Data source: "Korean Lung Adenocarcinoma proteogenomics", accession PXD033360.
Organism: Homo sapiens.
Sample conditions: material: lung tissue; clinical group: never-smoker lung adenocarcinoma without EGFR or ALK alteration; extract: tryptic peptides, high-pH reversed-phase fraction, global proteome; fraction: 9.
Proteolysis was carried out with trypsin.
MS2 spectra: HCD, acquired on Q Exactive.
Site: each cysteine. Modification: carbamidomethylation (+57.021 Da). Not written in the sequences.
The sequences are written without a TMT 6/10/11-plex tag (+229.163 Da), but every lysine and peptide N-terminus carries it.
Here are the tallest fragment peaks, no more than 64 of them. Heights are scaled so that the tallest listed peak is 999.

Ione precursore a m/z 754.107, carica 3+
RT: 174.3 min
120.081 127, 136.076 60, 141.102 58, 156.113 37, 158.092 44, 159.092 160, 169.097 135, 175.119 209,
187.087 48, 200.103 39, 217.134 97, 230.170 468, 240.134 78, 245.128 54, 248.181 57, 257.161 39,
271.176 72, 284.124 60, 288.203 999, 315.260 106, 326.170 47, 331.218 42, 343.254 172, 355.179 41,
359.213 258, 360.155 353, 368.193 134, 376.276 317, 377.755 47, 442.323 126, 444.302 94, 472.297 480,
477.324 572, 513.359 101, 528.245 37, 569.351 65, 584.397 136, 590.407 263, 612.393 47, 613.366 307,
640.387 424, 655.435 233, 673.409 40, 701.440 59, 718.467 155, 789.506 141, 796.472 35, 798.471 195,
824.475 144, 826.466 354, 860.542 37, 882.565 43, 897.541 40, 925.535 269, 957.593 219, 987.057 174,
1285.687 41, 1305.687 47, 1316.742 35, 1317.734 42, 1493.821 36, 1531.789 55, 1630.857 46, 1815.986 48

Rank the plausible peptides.
LVAAAVQAFYLRDPIDLR
Assignment confidence: 0.99
Lower-ranked matches: nothing close

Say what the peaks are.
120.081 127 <imm(F)>, 136.076 60 <imm(Y)>, 141.102 58 <none>, 156.113 37 <none>, 158.092 44 <y1-NH3>, 159.092 160 <none>, 169.097 135 <none>, 175.119 209 <y1>,
187.087 48 <none>, 200.103 39 <none>, 217.134 97 <none>, 230.170 468 <whole tag>, 240.134 78 <none>, 245.128 54 <none>, 248.181 57 <none>, 257.161 39 <none>,
271.176 72 <y2-NH3>, 284.124 60 <none>, 288.203 999 <y2>, 315.260 106 <a1>, 326.170 47 <internal DPI>, 331.218 42 <none>, 343.254 172 <b1>, 355.179 41 <none>,
359.213 258 <none>, 360.155 353 <none>, 368.193 134 <none>, 376.276 317 <none>, 377.755 47 <none>, 442.323 126 <b2>, 444.302 94 <none>, 472.297 480 <none>,
477.324 572 <none>, 513.359 101 <b3>, 528.245 37 <none>, 569.351 65 <none>, 584.397 136 <b4>, 590.407 263 <none>, 612.393 47 <none>, 613.366 307 <y5>,
640.387 424 <none>, 655.435 233 <b5>, 673.409 40 <none>, 701.440 59 <none>, 718.467 155 <none>, 789.506 141 <none>, 796.472 35 <none>, 798.471 195 <none>,
824.475 144 <b13^2+>, 826.466 354 <none>, 860.542 37 <none>, 882.565 43 <b7>, 897.541 40 <none>, 925.535 269 <none>, 957.593 219 <none>, 987.057 174 <b16^2+>,
1285.687 41 <none>, 1305.687 47 <none>, 1316.742 35 <none>, 1317.734 42 <none>, 1493.821 36 <none>, 1531.789 55 <none>, 1630.857 46 <none>, 1815.986 48 <none>

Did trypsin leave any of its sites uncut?
1, namely after R12.